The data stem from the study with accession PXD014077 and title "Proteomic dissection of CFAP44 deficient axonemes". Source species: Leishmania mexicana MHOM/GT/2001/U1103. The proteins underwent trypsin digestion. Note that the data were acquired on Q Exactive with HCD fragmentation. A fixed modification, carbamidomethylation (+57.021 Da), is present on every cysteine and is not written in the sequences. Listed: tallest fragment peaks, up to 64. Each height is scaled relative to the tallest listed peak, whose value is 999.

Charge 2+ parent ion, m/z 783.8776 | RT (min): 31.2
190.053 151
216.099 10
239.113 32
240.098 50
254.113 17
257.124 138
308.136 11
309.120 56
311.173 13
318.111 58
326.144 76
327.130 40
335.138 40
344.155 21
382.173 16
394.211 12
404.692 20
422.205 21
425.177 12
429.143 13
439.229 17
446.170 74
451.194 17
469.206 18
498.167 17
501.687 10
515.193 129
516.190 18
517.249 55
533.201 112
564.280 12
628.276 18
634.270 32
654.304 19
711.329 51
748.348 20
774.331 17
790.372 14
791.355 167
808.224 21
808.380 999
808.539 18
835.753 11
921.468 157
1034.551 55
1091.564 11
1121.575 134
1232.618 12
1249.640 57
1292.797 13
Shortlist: {"[Acetyl]-M[Oxidation]QQSLIPGHNNNR": "99%"}
Calculated monoisotopic mass: 1565.7369 Da
Precursor mass error: +2.4 ppm
Intensity explained: 84%
Species: Leishmania mexicana
Precursor neutral mass: 1565.741 Da
Order not shown by the fragments: N10-R13
Ions assigned: 190.053 -> b1, 216.099 -> internal QS, 254.113 -> b2-CH4SO, 257.124 -> internal QQ, 318.111 -> b2, 326.144 -> internal QQS-H2O, 344.155 -> internal QQS, 382.173 -> b3-CH4SO, 404.692 -> y7++, 429.143 -> b3-NH3, 446.170 -> b3, 469.206 -> b4-CH4SO, 515.193 -> b4-H2O, 517.249 -> y4, 533.201 -> b4, 628.276 -> b5-H2O, 634.270 -> internal PGHNNN, 654.304 -> y5, 711.329 -> y6, 791.355 -> y7-NH3, 808.380 -> y7, 921.468 -> y8, 1034.551 -> y9, 1121.575 -> y10, 1232.618 -> y11-NH3, 1249.640 -> y11